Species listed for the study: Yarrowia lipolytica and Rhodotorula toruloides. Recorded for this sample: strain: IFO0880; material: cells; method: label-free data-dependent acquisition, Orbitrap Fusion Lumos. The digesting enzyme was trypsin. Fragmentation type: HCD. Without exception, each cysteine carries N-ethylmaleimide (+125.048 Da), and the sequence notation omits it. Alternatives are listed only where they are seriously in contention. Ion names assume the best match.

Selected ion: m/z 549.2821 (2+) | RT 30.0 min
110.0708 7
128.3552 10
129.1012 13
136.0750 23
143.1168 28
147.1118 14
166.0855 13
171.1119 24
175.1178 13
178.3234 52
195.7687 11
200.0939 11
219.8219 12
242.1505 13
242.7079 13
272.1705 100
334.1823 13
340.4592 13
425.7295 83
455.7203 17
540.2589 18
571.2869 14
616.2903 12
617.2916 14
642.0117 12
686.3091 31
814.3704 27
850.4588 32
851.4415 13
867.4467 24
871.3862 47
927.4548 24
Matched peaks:
175.12 y1
272.17 y2
571.29 y5
686.31 y6
814.37 y7
927.45 y8
171.11 b2
455.72 y8-NH3(2+)
143.12 a2
Proposed peptide: AVLQDSPDPR (confidence 99%)
Modifications: none
Molecular formula: C46H76N14O17
Calculated mass: 1096.5513 Da
Precursor error: -1.5 ppm
Backbone bonds with an ion: 6 of 9
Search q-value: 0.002
Observed mass: 1096.550 Da
Termini: one end was not made by the enzyme